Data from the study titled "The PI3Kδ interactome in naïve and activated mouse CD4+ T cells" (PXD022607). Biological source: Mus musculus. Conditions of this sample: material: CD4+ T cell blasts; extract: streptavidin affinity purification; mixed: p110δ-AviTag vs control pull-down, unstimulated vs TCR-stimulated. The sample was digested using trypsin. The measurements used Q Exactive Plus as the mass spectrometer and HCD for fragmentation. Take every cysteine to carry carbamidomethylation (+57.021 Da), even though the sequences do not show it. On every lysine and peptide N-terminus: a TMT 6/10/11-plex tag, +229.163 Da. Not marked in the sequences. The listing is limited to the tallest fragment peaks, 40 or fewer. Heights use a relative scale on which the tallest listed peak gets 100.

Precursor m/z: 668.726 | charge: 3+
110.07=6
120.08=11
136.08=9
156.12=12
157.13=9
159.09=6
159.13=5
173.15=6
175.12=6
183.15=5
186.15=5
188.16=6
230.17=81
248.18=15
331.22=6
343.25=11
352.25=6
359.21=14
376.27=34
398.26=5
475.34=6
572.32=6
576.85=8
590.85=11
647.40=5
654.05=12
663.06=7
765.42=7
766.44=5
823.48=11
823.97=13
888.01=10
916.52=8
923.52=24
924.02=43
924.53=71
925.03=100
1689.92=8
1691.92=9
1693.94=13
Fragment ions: [(376.27, "y1"), (475.34, "y2"), (823.48, "y9²⁺"), (359.21, "b1"), (590.85, "b6²⁺"), (765.42, "b8²⁺"), (331.22, "a1"), (663.06, "precursor-NH3³⁺"), (136.08, "Imm-Y"), (159.09, "Imm-W"), (230.17, "cleaved tag")]
Putative peptide: EVTIKEWYVK and a sodium ion in place of a proton (+21.982 Da), position not fixed by the fragments (about even, 40%)